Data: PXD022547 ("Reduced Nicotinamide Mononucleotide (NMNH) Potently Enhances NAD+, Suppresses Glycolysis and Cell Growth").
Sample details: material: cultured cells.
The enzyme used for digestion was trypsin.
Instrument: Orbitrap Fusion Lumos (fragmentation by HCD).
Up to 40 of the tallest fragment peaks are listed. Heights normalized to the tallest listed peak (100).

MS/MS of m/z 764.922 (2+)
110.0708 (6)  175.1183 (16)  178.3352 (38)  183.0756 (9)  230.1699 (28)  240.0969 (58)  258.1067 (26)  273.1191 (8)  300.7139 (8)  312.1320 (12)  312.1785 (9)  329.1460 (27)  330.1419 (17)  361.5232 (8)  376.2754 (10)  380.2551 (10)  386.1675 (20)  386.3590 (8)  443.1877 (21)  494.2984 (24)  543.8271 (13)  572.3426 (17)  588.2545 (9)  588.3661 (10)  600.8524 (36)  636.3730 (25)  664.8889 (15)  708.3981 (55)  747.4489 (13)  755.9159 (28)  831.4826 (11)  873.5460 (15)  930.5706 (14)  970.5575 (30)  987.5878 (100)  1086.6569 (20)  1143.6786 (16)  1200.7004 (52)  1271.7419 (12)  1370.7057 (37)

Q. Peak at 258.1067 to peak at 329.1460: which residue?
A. Subtraction gives 71.0393, which matches the residue mass of alanine (A) (71.0371).

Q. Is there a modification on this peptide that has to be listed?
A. Yes. To be listed: acetylation on the N-terminus and a TMT 6/10/11-plex tag on K14.

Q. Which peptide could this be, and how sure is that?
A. [Acetyl]-ASGAGGVGGGGGGK[TMT6plex]IR
Probability correct: 99%
Other possibilities: nothing close

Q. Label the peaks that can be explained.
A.
| m/z | ion |
|---|---|
| 987.5878 | y9 |
| 240.0969 | b3-H2O |
| 708.3981 | y15^2+ |
| 1200.7004 | y12 |
| 600.8524 | y12^2+ |
| 970.5575 | y9-NH3 |
| 755.9159 | precursor-H2O^2+ |
| 230.1699 | cleaved tag |
| 329.1460 | b4 |
| 258.1067 | b3 |
| 636.3730 | y13^2+ |
| 494.2984 | y9^2+ |
| 443.1877 | b6 |
| 386.1675 | b5 |
| 1086.6569 | y10 |
| 572.3426 | y11^2+ |
| 175.1183 | y1 |
| 1143.6786 | y11 |
| 873.5460 | y7 |
| 664.8889 | y14^2+ |
| 930.5706 | y8 |
| 543.8271 | y10^2+ |
| 1271.7419 | y13 |
| 183.0756 | b2-H2O |
| 273.1191 | int SGAG |

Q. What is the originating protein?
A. Nuclear pore complex protein Nup153 (NUP153, P49790), residues 2 to 17.

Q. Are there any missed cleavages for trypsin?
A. 1 found, after K14.

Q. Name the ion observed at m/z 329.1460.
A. m/z 329.1460 is b4: the first 4 residues (ASGA), charge 1+.